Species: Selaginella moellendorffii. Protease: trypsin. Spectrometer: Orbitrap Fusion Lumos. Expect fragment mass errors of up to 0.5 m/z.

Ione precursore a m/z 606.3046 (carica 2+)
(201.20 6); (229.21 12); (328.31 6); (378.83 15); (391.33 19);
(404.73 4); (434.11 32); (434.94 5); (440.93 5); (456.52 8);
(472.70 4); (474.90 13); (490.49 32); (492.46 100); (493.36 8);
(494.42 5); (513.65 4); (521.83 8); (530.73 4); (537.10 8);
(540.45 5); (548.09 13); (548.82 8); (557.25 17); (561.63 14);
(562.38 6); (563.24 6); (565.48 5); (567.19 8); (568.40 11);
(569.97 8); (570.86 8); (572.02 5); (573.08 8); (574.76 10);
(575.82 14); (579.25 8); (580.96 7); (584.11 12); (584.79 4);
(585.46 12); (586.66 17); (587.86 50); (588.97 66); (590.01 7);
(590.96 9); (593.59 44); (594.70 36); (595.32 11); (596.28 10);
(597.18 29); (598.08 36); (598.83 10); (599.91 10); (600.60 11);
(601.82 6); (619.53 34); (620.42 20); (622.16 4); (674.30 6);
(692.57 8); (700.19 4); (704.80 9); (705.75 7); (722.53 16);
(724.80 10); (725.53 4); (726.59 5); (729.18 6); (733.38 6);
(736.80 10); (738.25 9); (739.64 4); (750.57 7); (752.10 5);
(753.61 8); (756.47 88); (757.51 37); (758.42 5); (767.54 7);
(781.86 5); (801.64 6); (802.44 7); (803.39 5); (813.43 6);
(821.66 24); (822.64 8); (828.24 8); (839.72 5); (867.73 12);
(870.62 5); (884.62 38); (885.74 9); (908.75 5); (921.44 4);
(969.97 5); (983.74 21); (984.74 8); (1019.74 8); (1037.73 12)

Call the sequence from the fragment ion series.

Precursor m/z = 606.3046, charge = 2+, neutral mass = 1210.595 Da.

Starting from water plus a proton (19.018), the y series reads from the C-terminus:
y ion 391.33: +372.31 = tentatively W + W
y ion 490.49: +99.16 = V
y ion 619.53: +129.04 = E
y ion 756.47: +136.94 = H
y ion 884.62: +128.15 = K/Q
y ion 983.74: +99.12 = V
Last y ion to whole peptide (MH+): 227.86 = a gap that fits D + L/I, or E + V, or M + P, or N + N (order open)

b series from the N-terminal end, starting value H+ (1.007):
b2 229.21: +228.20 = a gap that fits D + L/I, or E + V, or M + P, or N + N (order open)
b3 328.31: +99.10 = V
b4 456.52: +128.21 = K/Q
b5 593.59: +137.07 = H
b6 722.53: +128.94 = E
b7 821.66: +99.13 = V
b8 908.75: +87.09 = S
b9 1037.73: +128.98 = E
Last b -> MH+ - H2O (whole peptide): 155.86 = R

Partial sequence: <gap 228.20>V(K/Q)HEVSER.

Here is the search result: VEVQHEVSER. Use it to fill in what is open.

228.20 Da is VE, whose residues add up to 228.111.
Its calculated mass is 1210.594 Da, and the precursor gives 1210.595.

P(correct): 0.99
Ion assignments: 229.21 (b(2)) | 328.31 (b(3)) | 378.83 (y(6)^2) | 391.33 (y(3)) | 456.52 (b(4)) | 490.49 (y(4)) | 492.46 (y(8)^2) | 557.25 (y(9)^2) | 565.48 (a(5)) | 593.59 (b(5)) | 619.53 (y(5)) | 722.53 (b(6)) | 739.64 (y(6)-NH3) | 756.47 (y(6)) | 757.51 (y(6) 13C) | 821.66 (b(7)) | 822.64 (b(7) 13C) | 884.62 (y(7)) | 885.74 (y(7) 13C) | 908.75 (b(8)) | 983.74 (y(8)) | 984.74 (y(8) 13C) | 1019.74 (b(9)-H2O) | 1037.73 (b(9))